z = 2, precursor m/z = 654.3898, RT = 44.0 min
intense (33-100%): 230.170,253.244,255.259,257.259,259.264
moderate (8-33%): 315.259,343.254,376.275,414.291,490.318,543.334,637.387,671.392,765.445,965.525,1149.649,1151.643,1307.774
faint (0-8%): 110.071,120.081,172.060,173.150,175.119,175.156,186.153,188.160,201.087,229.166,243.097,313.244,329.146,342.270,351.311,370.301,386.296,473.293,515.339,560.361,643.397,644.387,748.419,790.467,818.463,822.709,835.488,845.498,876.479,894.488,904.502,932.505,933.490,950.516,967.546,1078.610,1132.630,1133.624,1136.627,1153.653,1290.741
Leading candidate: (tmt)-IAEQFNK(tmt)
Probability: 50%
Runners-up: (tmt)-LAEQFNK(tmt), 50%
Neutral mass: 1306.765 Da
Fragment matches under the best match: 376.275 = y1, 490.318 = y2, 637.387 = y3, 765.445 = y4, 894.488 = y5, 965.525 = y6, 343.254 = b1, 414.291 = b2, 543.334 = b3, 671.392 = b4, 818.463 = b5, 932.505 = b6, 473.293 = y2-NH3, 748.419 = y4-NH3, 876.479 = y5-H2O, 315.259 = a1, 386.296 = a2, 515.339 = a3, 643.397 = a4, 790.467 = a5, 1307.774 = prec, 329.146 = internal AEQ, 120.081 = imm. F, 230.170 = cleaved tag

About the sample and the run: Sample species: Lathyrus oleraceus subsp. oleraceus. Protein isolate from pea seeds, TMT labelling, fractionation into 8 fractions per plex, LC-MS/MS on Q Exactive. Sample conditions: material: seed protein isolate. The proteins had been digested by trypsin. Tandem mass spectra were obtained on Q Exactive.